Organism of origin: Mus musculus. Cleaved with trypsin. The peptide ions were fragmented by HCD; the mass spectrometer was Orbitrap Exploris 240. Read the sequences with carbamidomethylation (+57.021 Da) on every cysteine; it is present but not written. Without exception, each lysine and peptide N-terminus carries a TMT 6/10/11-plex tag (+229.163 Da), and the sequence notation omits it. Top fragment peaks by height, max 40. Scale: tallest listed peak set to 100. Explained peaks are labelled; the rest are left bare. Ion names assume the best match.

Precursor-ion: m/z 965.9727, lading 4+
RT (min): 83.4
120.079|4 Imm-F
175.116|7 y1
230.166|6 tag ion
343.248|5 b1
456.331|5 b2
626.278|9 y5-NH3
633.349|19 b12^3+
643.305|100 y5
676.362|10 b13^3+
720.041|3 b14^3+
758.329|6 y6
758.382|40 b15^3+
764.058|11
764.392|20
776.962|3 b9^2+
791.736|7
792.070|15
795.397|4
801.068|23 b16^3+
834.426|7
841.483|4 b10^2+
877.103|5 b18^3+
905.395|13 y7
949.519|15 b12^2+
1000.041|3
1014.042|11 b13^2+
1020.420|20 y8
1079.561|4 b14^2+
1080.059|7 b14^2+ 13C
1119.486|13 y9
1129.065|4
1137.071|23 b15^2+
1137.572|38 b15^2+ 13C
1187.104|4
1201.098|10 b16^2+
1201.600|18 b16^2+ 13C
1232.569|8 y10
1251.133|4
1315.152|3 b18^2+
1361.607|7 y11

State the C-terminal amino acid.
Arginine (R)

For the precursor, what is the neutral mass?
Using (m/z − 1.00728) × 4, the mass is 3859.862 Da.

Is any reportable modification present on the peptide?
Negative.

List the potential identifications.
LLPERKEVEETDEMDQVELVDFDPNQER
Chance of being right: 99%

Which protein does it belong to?
DnaJ homolog subfamily A member 1 (Dnaja1, P63037), residues 345 to 372.